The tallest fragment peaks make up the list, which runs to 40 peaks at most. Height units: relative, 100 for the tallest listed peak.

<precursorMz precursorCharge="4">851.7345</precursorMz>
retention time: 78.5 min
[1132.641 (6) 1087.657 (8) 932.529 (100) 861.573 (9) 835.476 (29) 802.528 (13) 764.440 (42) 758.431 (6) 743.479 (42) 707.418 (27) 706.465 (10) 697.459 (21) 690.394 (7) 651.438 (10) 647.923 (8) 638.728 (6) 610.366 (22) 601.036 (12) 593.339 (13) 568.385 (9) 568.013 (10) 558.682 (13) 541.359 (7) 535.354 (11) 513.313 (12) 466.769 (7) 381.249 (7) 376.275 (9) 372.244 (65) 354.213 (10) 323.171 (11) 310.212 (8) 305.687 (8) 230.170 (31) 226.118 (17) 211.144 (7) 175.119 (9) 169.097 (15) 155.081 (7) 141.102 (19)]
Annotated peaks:
175.119  y1+
513.313  y4+
610.366  y5+
305.687  y5++
707.418  y6+
354.213  y6++
764.440  y7+
835.476  y8+
932.529  y9+
466.769  y9++
1132.641  y11+
568.013  b9+++
601.036  b10+++
638.728  b11+++
593.339  y5-NH3+
690.394  y6-NH3+
743.479  b3-H3PO4+
372.244  b3-H3PO4++
647.923  b6-H3PO4++
697.459  b7-H3PO4++
802.528  b9-H3PO4++
1087.657  b14-H3PO4++
141.102  PA-CO internal
155.081  GP internal
169.097  PA internal
211.144  PI internal
226.118  PQ internal
310.212  VPI internal
323.171  PPQ internal
651.438  PPK[TMT6plex]V internal
861.573  PPK[TMT6plex]VPI internal
230.170  cleaved tag
Candidates, best first:
  [TMT6plex]-SK[TMT6plex]S[Phospho]PPK[TMT6plex]VPIVIQDDSLPAGPPPQIR (prob. 90%)
  [TMT6plex]-S[Phospho]K[TMT6plex]SPPK[TMT6plex]VPIVIQDDSLPAGPPPQIR (prob. 10%)
These differ only in where the modification sits.
Precursor mass error: -4.7 ppm
Cleavages seen: 11 of 24
Protein match: SUZ RNA-binding domain-containing (SZRD1, Q7Z422)
Location: 37-61
Order not shown by the fragments: S1-I9, Q12-D14, S15-L16, P22-I24

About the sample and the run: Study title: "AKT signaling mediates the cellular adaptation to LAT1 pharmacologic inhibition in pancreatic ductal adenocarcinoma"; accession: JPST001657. Sample: Homo sapiens. Enzyme used for proteolysis: trypsin. MS instrument: Q Exactive.